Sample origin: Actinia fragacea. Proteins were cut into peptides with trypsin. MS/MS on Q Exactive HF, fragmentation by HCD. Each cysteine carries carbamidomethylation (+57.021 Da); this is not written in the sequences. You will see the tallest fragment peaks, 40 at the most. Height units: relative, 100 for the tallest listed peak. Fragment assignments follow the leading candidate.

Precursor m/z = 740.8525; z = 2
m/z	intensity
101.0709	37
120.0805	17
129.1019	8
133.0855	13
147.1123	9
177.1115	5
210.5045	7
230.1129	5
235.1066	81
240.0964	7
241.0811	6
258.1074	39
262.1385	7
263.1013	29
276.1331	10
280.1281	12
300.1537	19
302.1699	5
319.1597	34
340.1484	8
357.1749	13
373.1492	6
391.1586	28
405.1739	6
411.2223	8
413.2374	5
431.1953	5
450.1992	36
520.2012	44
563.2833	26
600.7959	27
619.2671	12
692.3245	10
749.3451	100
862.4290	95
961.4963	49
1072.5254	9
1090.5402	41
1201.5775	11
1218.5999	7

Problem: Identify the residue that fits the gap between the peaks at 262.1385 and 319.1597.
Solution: It works out to 57.0212, which fits glycine (G) (residue mass 57.0215).

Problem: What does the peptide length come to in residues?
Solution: The peptide has 13 residues.

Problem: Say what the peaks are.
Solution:
mz,ion
147.1123,y1
262.1385,y2
319.1597,y3
450.1992,y4
563.2833,y5
692.3245,y6
749.3451,y7
862.4290,y8
961.4963,y9
1090.5402,y10
1218.5999,y11
263.1013,b2
391.1586,b3
520.2012,b4
619.2671,b5
129.1019,y1-H2O
1072.5254,y10-H2O
1201.5775,y11-NH3
600.7959,y11-H2O++
373.1492,b3-H2O
235.1066,a2
230.1129,QE-CO internal
240.0964,QE-H2O internal
258.1074,QE internal
276.1331,FQ internal
300.1537,LGE internal
357.1749,QEV internal
405.1739,FQE internal
413.2374,LGEL internal
431.1953,GELM internal
101.0709,immonium Q
120.0805,immonium F

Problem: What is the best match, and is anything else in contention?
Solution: DFQEVLGELMGDK
Confidence: confident, 99%
Other contenders: none

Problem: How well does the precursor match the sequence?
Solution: -0.7 ppm, based on a calculated m/z of 740.8530.

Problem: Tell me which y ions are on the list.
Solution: y1, y2, y3, y4, y5, y6, y7, y8, y9, y10 and y11.